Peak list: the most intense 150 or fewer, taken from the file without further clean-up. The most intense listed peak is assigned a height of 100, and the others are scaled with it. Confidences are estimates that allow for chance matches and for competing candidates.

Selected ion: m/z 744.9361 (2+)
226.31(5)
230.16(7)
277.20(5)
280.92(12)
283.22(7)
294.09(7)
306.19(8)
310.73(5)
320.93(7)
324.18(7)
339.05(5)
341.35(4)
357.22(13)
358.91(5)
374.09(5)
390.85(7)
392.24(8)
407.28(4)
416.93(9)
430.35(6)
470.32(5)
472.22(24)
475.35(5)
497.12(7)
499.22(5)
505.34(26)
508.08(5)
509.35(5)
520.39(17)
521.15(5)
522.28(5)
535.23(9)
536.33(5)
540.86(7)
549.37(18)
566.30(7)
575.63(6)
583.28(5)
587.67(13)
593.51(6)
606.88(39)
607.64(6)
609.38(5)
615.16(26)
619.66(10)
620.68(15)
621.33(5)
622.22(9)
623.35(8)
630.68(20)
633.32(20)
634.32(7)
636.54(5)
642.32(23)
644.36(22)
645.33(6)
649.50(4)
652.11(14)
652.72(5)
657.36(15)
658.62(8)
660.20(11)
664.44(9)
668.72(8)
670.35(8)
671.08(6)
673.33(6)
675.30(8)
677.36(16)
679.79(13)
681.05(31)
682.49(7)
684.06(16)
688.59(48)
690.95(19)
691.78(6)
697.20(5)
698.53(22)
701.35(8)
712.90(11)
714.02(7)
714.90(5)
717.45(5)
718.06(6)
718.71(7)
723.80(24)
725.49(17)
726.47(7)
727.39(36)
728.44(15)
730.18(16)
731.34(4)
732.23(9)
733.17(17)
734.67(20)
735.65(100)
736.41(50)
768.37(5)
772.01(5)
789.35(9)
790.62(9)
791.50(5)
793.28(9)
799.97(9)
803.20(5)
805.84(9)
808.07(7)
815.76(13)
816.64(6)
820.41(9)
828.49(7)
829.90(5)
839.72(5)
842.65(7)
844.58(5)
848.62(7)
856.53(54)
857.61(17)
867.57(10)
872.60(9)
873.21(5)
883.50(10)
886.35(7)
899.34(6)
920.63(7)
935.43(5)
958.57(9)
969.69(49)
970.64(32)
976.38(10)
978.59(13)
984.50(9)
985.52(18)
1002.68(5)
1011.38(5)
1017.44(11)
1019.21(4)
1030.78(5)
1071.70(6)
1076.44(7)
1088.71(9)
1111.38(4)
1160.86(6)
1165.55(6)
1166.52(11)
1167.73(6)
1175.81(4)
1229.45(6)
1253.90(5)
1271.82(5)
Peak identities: 505.34 -> y5, 642.32 -> y6, 856.53 -> y8, 969.69 -> y9, 549.37 -> y10^2, 606.88 -> y11^2, 688.59 -> y12^2, 277.20 -> b2, 392.24 -> b3, 520.39 -> b4, 633.32 -> b5, 984.50 -> b8, 1071.70 -> b9, 1271.82 -> b11, 735.65 -> p-18^2, 634.32 -> b5 M+1, 857.61 -> y8 M+1, 970.64 -> y9 M+1
Top candidate: IYDKLLTHSSLAK
Confidence: 0.99
Modified residues: none | Molecular formula: C68H113N17O20 | Monoisotopic mass: 1487.8348 Da | Mass error: +15.3 ppm | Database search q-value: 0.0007 | Order taken from the database: L6-T7, S10-L11, A12-K13

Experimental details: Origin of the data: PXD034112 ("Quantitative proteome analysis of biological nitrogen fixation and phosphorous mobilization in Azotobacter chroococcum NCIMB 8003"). The sample: organism: Azotobacter chroococcum; strain: NCIMB 8003; material: cells. Protease for the digest: trypsin. Acquisition: CID on Orbitrap Fusion. Low-resolution MS/MS; allow 0.5 m/z on fragment masses.